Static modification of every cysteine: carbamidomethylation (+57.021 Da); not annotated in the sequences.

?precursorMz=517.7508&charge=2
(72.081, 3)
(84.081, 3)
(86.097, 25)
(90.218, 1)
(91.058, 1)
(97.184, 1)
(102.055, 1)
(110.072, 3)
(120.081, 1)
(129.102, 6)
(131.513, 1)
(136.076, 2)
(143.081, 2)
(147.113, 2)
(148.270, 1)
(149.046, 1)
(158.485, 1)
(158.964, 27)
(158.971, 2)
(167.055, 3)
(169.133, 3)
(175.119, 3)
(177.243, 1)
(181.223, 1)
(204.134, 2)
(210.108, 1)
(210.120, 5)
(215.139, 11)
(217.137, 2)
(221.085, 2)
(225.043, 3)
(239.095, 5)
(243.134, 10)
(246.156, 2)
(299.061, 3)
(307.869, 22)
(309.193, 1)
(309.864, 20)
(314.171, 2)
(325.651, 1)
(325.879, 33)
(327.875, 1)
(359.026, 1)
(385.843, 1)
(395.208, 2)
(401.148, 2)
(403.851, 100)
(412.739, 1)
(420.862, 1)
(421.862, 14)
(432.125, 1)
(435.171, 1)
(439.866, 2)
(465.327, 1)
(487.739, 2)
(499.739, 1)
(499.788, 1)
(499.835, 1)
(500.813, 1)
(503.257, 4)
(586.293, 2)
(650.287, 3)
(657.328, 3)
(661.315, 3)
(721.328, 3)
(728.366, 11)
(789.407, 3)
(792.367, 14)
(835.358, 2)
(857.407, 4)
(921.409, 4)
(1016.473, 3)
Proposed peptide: IEAAM(ox)EQAR, almost certain, 99%
Mods: oxidation on M5 | Molecular formula: C41H71N13O16S | Precursor error: +0.8 ppm | Intensity explained: 25% | Bonds covered: 7 of 8 | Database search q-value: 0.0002 | Protein: Putative ribosome maturation protein SDO1 (NVIE_000230, A0A060HKU3) | Position in protein: 124-132 | Taxon: Nitrososphaera viennensis | Neutral mass: 1033.487 Da
Fragment matches: 86.097 [L/I immonium], 792.367 [y7], 728.366 [y7-CH4SO], 215.139 [a2], 243.134 [b2], 503.257 [y4], 857.407 [y8-CH4SO], 921.409 [y8], 657.328 [y6-CH4SO], 175.119 [y1], 721.328 [y6], 650.287 [y5], 314.171 [b3], 586.293 [y5-CH4SO], 246.156 [y2], 325.651 [y5(2+)], 102.055 [E immonium]

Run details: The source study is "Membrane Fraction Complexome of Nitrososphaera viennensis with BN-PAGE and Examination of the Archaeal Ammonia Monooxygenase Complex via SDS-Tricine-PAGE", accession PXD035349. Sample source (organism): Nitrososphaera viennensis EN76. Recorded for this sample: strain: EN76; material: membrane fraction; medium: freshwater medium with ammonium chloride and pyruvate; setting: continuous bioreactor culture; extract: n-dodecyl-beta-D-maltoside solubilised membrane proteins, gel bands. enzyme=trypsin. Instrument for these spectra: Q Exactive HF. These are deconvoluted peaks, so an ion of higher charge, the precursor included, can appear at its 1+ m/z.